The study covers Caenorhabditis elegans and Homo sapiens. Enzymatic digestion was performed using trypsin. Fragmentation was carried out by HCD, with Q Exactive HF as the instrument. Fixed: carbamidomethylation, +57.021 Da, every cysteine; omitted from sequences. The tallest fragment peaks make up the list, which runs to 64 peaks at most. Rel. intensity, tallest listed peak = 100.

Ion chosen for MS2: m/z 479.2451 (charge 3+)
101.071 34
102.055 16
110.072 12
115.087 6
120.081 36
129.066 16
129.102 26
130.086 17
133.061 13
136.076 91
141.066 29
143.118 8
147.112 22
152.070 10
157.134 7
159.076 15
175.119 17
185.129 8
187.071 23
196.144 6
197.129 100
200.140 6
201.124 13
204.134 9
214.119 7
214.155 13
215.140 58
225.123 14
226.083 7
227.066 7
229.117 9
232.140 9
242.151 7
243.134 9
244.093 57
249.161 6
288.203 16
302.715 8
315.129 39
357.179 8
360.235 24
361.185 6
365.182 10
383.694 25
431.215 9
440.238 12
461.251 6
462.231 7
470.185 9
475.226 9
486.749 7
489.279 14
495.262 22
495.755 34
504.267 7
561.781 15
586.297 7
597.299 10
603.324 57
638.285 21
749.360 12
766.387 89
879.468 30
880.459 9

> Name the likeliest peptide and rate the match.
{"ELADQIYNEGRK": "firm, 99%"}

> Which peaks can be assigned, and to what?
101.071 [immonium Q]; 102.055 [a1]; 129.102 [y1-H2O]; 130.086 [y1-NH3]; 136.076 [immonium Y]; 147.112 [y1]; 157.134 [LA-CO internal]; 159.076 [AD-CO internal]; 185.129 [LA internal]; 187.071 [AD internal]; 214.155 [QI-CO internal]; 215.140 [a2]; 225.123 [b2-H2O]; 242.151 [QI internal]; 243.134 [b2]; 244.093 [DQ internal]; 315.129 [ADQ internal]; 357.179 [DQI internal]; 360.235 [y3]; 383.694 [y6^2+]; 440.238 [y7^2+]; 489.279 [y4]; 495.262 [y8-H2O^2+]; 495.755 [y8-NH3^2+]; 504.267 [y8^2+]; 561.781 [y9^2+]; 586.297 [y5-NH3]; 597.299 [y10^2+]; 603.324 [y5]; 749.360 [y6-NH3]; 766.387 [y6]; 879.468 [y7]

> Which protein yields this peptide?
ATP-dependent RNA helicase glh-1 (glh-1, P34689, Caenorhabditis elegans), residues 429 to 440 (shared; other genes: 1).

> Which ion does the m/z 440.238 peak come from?
Assignment for m/z 440.238: y7^2+, i.e. the last 7 residues (IYNEGRK), charge 2+.

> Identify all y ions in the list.
y1, y3, y4, y5, y6, y7, y8, y9 and y10.